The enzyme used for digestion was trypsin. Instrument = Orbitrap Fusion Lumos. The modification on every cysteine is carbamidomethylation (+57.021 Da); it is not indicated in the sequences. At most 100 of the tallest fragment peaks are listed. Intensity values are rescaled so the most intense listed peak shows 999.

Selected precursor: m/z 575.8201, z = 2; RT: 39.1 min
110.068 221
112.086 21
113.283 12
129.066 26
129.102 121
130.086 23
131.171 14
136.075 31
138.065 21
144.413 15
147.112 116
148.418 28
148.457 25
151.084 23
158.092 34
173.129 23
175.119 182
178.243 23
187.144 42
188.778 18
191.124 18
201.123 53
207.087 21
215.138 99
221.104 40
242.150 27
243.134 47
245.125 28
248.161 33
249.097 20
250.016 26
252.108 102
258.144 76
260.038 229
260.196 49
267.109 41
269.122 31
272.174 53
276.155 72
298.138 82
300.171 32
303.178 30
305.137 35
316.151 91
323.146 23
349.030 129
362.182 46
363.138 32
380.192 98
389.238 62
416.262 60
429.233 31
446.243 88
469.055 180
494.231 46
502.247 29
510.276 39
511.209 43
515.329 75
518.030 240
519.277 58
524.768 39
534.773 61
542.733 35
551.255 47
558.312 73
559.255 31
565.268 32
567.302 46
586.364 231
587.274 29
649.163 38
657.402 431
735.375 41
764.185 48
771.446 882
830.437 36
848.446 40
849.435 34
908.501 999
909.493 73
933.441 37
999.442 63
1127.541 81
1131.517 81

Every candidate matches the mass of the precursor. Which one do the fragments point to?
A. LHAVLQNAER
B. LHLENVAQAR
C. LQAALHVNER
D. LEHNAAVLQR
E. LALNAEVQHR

Final answer: D, LEHNAAVLQR.

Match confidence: very high, 99%
Explained peaks:
imm. R-NH3: 112.086
y1-NH3: 158.092
y1: 175.119
a2: 215.138
internal LQ: 242.150
b2: 243.134
internal EH-H2O: 249.097
internal HN: 252.108
internal EH: 267.109
y2: 303.178
internal HNA: 323.146
b3-H2O: 362.182
b3: 380.192
y3: 416.262
y8-NH3++: 446.243
b4: 494.231
y9-H2O++: 510.276
y4: 515.329
y9++: 519.277
b5: 565.268
parent-NH3++: 567.302
y5: 586.364
y6: 657.402
b7: 735.375
y7: 771.446
b8-H2O: 830.437
y8: 908.501